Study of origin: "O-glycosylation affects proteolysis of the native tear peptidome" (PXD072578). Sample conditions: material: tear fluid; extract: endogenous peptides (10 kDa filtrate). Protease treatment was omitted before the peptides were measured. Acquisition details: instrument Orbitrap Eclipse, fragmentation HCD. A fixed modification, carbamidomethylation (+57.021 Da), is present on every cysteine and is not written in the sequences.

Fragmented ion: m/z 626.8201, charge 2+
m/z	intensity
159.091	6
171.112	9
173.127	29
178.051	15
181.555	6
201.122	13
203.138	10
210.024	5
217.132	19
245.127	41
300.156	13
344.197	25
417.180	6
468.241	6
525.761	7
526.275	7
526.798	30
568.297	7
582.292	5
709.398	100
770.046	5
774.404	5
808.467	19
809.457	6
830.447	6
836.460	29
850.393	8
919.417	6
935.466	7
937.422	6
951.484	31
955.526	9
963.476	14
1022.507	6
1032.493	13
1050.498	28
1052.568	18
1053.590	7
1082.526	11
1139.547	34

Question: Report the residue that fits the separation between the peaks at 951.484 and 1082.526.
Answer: The two peaks differ by 131.042; this matches methionine (M), residue mass 131.040.

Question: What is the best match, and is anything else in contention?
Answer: LGMDGYRGISLA, very strong

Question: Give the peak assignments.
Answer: 203.14 y2; 836.46 y8; 951.48 y9; 1082.53 y10; 1139.55 y11; 171.11 b2; 417.18 b4; 850.39 b8; 963.48 b9; 1050.50 b10; 525.76 b10++; 582.29 b11++; 1032.49 b10-H2O; 1022.51 a10
Probable second peptide in the scan: SLPFVPGRVPPS, 2+, precursor 626.85. Ions: 201.12 b2; 300.16 y3; 709.40 y7; 808.47 y8; 955.53 y9